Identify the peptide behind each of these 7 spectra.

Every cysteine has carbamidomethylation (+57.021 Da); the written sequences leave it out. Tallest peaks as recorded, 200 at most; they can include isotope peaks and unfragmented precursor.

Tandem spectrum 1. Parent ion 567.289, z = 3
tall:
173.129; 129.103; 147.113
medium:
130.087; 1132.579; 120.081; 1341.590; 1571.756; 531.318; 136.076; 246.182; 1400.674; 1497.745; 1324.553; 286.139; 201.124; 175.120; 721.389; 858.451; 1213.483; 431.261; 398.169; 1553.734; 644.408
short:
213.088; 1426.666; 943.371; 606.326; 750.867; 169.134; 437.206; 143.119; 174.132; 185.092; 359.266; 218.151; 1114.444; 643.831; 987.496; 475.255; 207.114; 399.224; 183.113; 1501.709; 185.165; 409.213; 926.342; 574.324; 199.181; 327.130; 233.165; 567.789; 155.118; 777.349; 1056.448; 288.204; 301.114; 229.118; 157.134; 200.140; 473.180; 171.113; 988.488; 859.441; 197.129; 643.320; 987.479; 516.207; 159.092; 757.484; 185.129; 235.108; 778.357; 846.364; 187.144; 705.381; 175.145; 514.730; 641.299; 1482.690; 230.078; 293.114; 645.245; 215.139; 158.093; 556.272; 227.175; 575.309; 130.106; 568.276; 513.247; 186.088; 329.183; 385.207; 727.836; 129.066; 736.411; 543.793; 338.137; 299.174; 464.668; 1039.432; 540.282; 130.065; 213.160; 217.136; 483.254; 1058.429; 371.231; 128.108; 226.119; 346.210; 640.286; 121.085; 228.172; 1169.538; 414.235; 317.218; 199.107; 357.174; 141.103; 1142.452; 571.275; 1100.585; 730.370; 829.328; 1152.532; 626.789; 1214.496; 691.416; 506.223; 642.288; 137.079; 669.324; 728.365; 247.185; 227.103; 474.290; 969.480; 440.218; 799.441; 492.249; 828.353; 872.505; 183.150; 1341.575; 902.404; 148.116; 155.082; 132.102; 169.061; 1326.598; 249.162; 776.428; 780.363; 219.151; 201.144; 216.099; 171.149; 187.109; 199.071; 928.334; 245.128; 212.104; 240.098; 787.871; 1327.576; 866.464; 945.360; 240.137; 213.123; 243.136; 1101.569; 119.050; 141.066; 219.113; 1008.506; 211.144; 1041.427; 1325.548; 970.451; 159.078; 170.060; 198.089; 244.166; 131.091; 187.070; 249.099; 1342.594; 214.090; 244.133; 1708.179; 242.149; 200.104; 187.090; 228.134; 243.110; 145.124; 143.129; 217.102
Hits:
* KAYEEANDLLGDIVK, carrying a sodium ion in place of a proton (+21.982 Da) at an undetermined site - 90%
Annotated peaks:
129.103: y1-H2O+
130.087: y1-NH3+
130.106: y1-H2O+ M+1
131.091: y1-NH3+ M+1
136.076: Y immonium
137.079: Y immonium M+1
147.113: y1+
148.116: y1+ M+1
183.113: b2-NH3+
200.140: b2+
201.144: b2+ M+1
228.172: y2-H2O+
246.182: y2+
247.185: y2+ M+1
286.139: internal LGD
301.114: internal AND
359.266: y3+
385.207: internal GDIV
399.224: internal DLLG
474.290: y4+
492.249: b4+
531.318: y5+
644.408: y6+
669.324: y12++
727.836: b13++
750.867: y13++
757.484: y7+
828.353: b7+
872.505: y8+
926.342: b8-NH3+
943.371: b8+
1039.432: b9-NH3+
1056.448: b9+
1152.532: b10-NH3+
1169.538: b10+
1324.553: b12-NH3+
1325.548: b12-NH3+ M+1
1341.590: b12+
1342.594: b12+ M+1
1482.690: y13-H2O+
1553.734: b14+
1571.756: y14+

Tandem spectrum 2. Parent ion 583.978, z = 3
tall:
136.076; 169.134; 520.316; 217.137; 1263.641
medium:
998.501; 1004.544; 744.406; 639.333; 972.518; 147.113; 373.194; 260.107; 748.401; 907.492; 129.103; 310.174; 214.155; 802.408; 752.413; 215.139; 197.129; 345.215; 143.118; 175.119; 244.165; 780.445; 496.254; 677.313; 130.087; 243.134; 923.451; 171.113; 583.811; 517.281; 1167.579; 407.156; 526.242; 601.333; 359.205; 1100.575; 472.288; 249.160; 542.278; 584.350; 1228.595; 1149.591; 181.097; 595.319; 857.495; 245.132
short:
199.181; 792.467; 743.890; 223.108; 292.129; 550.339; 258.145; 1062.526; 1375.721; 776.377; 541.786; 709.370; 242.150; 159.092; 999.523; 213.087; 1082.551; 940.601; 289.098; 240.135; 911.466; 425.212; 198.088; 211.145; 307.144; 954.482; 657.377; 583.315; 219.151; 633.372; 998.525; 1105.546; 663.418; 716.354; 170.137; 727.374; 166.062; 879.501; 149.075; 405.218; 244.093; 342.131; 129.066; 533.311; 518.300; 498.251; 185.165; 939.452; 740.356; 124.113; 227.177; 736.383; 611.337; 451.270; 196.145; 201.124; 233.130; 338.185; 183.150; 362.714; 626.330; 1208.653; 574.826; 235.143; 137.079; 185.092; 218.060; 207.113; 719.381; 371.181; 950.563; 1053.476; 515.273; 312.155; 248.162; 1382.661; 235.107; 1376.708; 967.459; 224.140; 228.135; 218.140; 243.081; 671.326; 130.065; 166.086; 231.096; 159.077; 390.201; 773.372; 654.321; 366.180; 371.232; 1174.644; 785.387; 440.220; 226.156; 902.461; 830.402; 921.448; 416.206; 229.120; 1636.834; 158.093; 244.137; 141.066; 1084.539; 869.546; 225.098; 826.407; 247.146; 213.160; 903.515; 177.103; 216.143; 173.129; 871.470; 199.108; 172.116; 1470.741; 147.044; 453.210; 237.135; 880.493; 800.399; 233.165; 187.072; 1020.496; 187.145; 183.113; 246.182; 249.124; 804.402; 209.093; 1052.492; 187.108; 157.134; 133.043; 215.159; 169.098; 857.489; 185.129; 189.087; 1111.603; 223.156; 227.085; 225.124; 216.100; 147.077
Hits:
* IMQIYQDISHPIYK with an M+1 precursor - 99%
Annotated peaks:
129.103: y1-H2O+
130.087: y1-NH3+
136.076: Y immonium
137.079: Y immonium M+1
147.077: y2-NH3++
147.113: y1+
217.137: a2+
218.140: a2+ M+1
245.132: b2+
310.174: y2+
338.185: internal ISH
373.194: b3+
405.218: internal QIY
407.156: internal YQD
453.210: internal DISH
520.316: y4+
541.786: y9-H2O++
542.278: y9-NH3++
657.377: y5+
727.374: y6-NH3+
743.890: y12-H2O++
744.406: y6+
857.495: y7+
972.518: y8+
1100.575: y9+
1263.641: y10+

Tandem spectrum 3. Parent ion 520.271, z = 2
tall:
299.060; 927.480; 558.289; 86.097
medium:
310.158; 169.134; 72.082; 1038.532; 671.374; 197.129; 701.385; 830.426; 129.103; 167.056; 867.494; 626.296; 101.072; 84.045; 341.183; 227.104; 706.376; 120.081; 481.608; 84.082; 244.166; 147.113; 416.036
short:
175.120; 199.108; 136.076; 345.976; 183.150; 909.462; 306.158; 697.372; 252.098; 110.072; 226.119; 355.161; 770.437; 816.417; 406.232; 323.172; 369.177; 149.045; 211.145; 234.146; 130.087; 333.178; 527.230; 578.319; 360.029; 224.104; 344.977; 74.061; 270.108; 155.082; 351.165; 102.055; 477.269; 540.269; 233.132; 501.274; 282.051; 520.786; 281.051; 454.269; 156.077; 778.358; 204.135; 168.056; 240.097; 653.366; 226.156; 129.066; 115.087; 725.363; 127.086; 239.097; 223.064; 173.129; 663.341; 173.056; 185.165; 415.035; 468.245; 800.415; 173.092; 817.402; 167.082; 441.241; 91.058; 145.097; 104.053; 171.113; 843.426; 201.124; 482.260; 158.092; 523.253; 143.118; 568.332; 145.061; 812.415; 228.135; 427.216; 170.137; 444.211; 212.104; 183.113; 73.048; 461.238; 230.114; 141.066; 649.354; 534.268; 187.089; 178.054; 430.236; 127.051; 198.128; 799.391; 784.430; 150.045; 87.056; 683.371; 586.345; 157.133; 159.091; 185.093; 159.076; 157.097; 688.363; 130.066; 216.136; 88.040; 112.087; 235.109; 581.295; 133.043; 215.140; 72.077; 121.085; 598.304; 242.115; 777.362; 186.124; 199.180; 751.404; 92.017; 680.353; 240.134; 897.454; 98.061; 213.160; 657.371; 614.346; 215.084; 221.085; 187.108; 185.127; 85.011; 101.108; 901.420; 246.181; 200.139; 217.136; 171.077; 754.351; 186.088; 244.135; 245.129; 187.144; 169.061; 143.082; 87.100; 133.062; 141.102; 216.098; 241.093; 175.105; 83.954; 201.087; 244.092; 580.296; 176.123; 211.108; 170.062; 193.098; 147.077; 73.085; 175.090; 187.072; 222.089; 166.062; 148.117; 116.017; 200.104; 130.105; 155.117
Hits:
* N[Deamidated]GPVLPQEGK - 98%
Annotated peaks:
72.082: V immonium
73.085: V immonium M+1
84.045: E-H2O immonium
84.082: K-NH3 immonium
86.097: L/I immonium
87.100: L/I immonium M+1
88.040: a1+
101.072: Q immonium
101.108: K immonium
102.055: E immonium
129.103: y1-H2O+
130.087: y1-NH3+
130.105: y1-H2O+ M+1
145.061: a2+
147.113: y1+
148.117: y1+ M+1
173.056: b2+
186.124: y2-H2O+
187.108: y2-NH3+
204.135: y2+
242.115: a3+
252.098: b3-H2O+
270.108: b3+
333.178: y3+
341.183: a4+
351.165: b4-H2O+
355.161: internal PQE
369.177: b4+
444.211: y4-NH3+
454.269: a5+
461.238: y4+
468.245: internal LPQE
482.260: b5+
558.289: y5+
653.366: y6-H2O+
671.374: y6+
770.437: y7+
867.494: y8+

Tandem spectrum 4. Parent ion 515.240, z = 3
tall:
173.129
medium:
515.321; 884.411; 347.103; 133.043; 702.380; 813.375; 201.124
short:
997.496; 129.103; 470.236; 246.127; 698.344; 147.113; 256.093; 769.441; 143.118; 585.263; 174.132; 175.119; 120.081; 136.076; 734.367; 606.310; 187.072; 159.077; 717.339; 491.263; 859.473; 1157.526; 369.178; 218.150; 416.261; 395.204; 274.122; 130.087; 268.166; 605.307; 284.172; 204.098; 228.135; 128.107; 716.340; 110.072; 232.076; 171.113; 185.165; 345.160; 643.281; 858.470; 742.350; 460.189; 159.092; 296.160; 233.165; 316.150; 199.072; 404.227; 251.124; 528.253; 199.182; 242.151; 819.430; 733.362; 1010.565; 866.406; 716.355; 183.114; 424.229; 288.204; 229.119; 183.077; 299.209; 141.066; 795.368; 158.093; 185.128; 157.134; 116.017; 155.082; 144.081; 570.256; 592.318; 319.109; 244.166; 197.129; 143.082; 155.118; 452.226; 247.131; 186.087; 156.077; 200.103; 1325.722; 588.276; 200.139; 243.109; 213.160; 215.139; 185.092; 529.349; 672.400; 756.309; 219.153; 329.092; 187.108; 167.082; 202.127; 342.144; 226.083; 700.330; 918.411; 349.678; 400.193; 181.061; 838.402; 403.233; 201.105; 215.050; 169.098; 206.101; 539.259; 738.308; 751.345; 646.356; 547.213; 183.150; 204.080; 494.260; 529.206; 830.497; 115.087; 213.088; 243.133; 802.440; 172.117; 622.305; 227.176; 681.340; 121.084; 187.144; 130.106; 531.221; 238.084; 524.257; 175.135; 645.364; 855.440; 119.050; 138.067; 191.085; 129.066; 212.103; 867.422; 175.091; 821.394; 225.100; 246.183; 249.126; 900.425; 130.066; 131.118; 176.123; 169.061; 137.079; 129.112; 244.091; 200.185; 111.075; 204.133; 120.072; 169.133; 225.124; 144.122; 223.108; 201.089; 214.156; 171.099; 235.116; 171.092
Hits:
* SIDACLADLDGT[Formyl]HK - 90%
Annotated peaks:
110.072: H immonium
111.075: H immonium M+1
129.103: y1-H2O+
130.087: y1-NH3+
133.043: C(cam) immonium
147.113: y1+
157.134: internal LA-CO
159.077: internal DA-CO
173.129: a2+
174.132: a2+ M+1
175.135: a2+ M+2
183.114: b2-H2O+
185.128: internal LA
187.072: internal DA
201.124: b2+
202.127: b2+ M+1
204.080: internal AC-CO
229.119: internal ID
232.076: internal AC
246.127: internal CL-CO
247.131: internal CL-CO M+1
274.122: internal CL
284.172: y2+
316.150: b3+
345.160: internal ACL
347.103: internal DAC
349.678: y6++
369.178: b4-H2O+
395.204: y3-H2O+
452.226: y4-H2O+
460.189: internal IDAC
470.236: y4+
529.206: b5-H2O+
547.213: b5+
570.256: y10-H2O++
585.263: y5+
698.344: y6+
795.368: y7-H2O+
813.375: y7+
866.406: y8-H2O+
884.411: y8+
997.496: y9+
1157.526: y10+

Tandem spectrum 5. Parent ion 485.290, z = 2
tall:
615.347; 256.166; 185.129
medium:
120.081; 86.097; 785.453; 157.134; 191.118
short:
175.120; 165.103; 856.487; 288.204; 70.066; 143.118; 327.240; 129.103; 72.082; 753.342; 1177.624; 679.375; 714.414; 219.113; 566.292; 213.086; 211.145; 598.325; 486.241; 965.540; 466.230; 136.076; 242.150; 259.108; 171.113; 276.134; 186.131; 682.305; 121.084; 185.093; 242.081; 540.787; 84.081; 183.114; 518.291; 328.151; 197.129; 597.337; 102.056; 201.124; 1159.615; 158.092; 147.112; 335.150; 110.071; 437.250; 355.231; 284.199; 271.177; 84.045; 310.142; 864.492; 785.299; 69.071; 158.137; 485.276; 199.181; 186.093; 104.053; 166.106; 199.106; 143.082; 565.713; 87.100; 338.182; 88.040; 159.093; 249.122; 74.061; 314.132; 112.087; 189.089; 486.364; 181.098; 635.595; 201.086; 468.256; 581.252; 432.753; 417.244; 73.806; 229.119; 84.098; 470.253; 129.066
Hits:
* IAAVPTEIR - 99%
Annotated peaks:
70.066: P immonium
72.082: V immonium
74.061: T immonium
84.045: E-H2O immonium
86.097: L/I immonium
87.100: L/I immonium M+1
102.056: E immonium
112.087: R-NH3 immonium
143.082: internal AA
143.118: internal AV-CO
157.134: a2+
158.092: y1-NH3+
158.137: a2+ M+1
171.113: internal AV
175.120: y1+
181.098: internal PT-H2O
185.129: b2+
186.131: b2+ M+1
197.129: internal VP
199.106: internal PT
242.150: internal AAV
256.166: b3+
271.177: y2-NH3+
288.204: y2+
310.142: internal PTE-H2O
327.240: a4+
328.151: internal PTE
355.231: b4+
417.244: y3+
518.291: y4+
597.337: y5-H2O+
598.325: y5-NH3+
615.347: y5+
714.414: y6+
785.453: y7+
856.487: y8+

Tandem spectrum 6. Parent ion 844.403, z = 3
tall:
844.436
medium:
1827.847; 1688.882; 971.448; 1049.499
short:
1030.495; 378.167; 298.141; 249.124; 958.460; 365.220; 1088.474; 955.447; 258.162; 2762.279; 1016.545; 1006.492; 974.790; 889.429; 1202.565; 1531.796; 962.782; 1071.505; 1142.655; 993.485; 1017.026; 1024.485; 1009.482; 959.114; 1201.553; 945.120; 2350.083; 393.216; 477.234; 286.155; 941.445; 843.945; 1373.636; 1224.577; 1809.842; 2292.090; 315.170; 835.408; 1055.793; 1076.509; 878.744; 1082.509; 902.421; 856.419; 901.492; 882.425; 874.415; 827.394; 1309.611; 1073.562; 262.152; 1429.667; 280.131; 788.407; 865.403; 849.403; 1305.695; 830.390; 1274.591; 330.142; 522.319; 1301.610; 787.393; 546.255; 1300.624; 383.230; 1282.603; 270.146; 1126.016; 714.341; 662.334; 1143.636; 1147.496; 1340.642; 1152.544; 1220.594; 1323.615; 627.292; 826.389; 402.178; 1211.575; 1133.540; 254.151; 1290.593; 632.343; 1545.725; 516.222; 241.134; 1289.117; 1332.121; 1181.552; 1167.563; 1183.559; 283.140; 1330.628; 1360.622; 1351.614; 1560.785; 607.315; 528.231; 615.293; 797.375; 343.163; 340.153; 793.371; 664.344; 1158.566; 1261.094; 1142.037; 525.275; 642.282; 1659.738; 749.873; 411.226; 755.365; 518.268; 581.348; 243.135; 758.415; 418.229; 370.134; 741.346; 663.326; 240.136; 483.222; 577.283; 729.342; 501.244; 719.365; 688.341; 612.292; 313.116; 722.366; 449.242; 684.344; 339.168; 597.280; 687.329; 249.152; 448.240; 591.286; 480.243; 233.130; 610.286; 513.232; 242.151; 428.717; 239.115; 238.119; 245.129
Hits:
* TFEVINPATEEVICS[Formyl]VHEATEK - 85%
Annotated peaks:
249.124: b2+
270.146: internal PAT
283.140: internal NPA
378.167: b3+
448.240: y4+
449.242: a4+
477.234: b4+
528.231: internal PATEE
577.283: y5+
714.341: y6+
971.448: y17++
1088.474: y9+
1133.540: y20-NH3++
1142.037: y20++
1201.553: y10+
1202.565: y10+ M+1
1282.603: y11-H2O+
1300.624: y11+
1429.667: y12+
1809.842: y16-H2O+
1827.847: y16+

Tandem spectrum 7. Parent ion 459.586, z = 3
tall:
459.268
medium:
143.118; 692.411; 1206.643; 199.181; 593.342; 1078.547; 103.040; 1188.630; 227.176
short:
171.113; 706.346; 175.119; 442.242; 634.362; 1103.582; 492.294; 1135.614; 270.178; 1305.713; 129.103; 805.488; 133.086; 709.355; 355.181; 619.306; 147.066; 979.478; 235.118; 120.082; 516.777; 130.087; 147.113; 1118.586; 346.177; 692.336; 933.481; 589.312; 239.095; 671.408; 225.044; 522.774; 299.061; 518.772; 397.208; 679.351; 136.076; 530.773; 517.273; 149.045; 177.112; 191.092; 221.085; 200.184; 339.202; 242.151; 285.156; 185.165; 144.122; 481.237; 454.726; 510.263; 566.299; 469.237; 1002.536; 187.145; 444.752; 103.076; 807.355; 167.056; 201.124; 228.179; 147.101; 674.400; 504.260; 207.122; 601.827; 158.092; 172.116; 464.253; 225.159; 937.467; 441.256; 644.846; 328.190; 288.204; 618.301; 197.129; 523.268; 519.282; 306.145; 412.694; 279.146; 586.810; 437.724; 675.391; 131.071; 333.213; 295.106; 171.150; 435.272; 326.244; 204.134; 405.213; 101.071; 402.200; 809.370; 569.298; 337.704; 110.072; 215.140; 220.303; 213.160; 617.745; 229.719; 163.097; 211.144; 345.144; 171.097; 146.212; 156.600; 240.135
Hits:
* AVAVVIDPIQSVK with a calcium ion in place of two protons (+37.947 Da) (unlocalised) - 90%
Annotated peaks:
101.071: Q immonium
129.103: y1-H2O+
130.087: y1-NH3+
143.118: a2+
144.122: a2+ M+1
147.113: y1+
171.113: b2+
172.116: b2+ M+1
242.151: b3+
333.213: y3+
339.202: internal PIQ
412.694: y7++
469.237: y8++
510.263: y9-NH3++
518.772: y9++
644.846: y12-NH3++
671.408: y6+
706.346: b7+
807.355: y7-NH3+
937.467: y8+
1118.586: y10-NH3+
1135.614: y10+
1188.630: y11-H2O+
1206.643: y11+
1305.713: y12+

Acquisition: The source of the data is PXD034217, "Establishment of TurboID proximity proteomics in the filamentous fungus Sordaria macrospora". The sample is from Sordaria macrospora. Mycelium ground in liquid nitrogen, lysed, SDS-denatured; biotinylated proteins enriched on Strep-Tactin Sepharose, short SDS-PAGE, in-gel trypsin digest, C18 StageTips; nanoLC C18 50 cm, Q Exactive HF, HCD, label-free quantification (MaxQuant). Digest: trypsin. Run on Q Exactive HF. Processing: isotope clusters collapsed and converted to charge 1; other peaks left as measured.